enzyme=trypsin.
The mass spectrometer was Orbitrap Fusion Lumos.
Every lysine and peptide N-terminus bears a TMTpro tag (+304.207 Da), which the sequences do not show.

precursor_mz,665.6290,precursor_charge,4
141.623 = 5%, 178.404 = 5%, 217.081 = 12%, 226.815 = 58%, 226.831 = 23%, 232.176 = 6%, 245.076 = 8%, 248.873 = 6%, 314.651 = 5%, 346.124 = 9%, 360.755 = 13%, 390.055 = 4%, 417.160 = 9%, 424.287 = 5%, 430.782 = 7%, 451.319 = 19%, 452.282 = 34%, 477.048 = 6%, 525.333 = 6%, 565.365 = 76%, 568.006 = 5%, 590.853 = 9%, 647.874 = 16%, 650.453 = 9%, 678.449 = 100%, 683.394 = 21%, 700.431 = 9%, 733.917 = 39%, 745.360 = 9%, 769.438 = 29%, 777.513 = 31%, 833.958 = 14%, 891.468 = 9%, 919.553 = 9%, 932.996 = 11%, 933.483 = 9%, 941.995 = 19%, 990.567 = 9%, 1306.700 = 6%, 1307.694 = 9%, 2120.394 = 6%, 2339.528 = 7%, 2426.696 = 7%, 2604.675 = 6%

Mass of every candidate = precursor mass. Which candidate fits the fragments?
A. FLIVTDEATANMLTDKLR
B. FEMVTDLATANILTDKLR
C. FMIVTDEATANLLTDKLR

Answer: A
For the b and y ions, the match counts are 14 for A, 3 for B and 3 for C.

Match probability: 0.99
Annotation: internal TD at 217.081 | internal DE at 245.076 | internal TDE at 346.124 | y3²⁺ at 360.755 | internal TDEA at 417.160 | a1 at 424.287 | b1 at 452.282 | y6²⁺ at 525.333 | b2 at 565.365 | y7²⁺ at 590.853 | y8²⁺ at 647.874 | a3 at 650.453 | b3 at 678.449 | y9²⁺ at 683.394 | y10²⁺ at 733.917 | y11²⁺ at 769.438 | b4 at 777.513 | y12²⁺ at 833.958 | y13²⁺ at 891.468 | y5-NH3 at 919.553 | y14-H2O²⁺ at 932.996 | y14-NH3²⁺ at 933.483 | y14²⁺ at 941.995